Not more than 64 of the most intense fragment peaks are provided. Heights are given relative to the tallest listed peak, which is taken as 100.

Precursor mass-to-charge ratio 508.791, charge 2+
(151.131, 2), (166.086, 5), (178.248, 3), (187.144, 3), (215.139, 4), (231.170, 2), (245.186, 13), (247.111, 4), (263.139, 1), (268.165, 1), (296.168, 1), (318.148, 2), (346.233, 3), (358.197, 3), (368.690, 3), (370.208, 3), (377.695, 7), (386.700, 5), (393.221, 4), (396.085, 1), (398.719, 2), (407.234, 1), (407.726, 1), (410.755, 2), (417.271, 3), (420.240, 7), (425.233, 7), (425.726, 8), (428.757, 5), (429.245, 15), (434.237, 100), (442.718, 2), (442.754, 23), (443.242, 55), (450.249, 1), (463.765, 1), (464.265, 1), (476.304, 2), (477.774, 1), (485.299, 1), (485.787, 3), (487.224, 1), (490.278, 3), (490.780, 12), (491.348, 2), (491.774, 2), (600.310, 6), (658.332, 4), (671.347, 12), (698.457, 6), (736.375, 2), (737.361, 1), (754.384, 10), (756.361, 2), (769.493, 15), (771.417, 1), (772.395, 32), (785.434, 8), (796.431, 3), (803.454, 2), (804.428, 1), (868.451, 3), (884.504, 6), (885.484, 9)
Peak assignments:
internal TL-CO 187.144
internal TL 215.139
y2+ 245.186
y3+ 346.233
b7-H2O++ 377.695
b7++ 386.700
y4+ 417.271
b8-H2O++ 434.237
b8++ 443.242
b4+ 487.224
b5+ 600.310
b6+ 671.347
b7-H2O+ 754.384
b7+ 772.395
b8-NH3+ 868.451
b8+ 885.484
Plausible peptides:
  QRSDIATLL	0.99
Modifications: none; Intensity explained: 58%; Backbone bonds with an ion: 5 of 8; Measured neutral mass: 1015.567 Da
Likely also present: VM(+15.99)APRTVLL (2+, m/z 508.30): b2+ 247.111, b3+ 318.148, y6+ 698.457, y7+ 769.493, b7+ 771.417, b8+ 884.504

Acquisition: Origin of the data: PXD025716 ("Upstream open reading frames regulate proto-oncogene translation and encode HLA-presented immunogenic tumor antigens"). Origin (species): Homo sapiens. Experimental condition: material: CD34-enriched hematopoietic progenitor cells from mobilized blood; clinical group: benign (no hematological malignancy); extract: HLA class I peptides (W6/32 immunoaffinity); method: nano-LC-MS/MS, Orbitrap Fusion Lumos, CID, positive. No protease digestion was performed before the peptides were measured. Fragmentation = CID.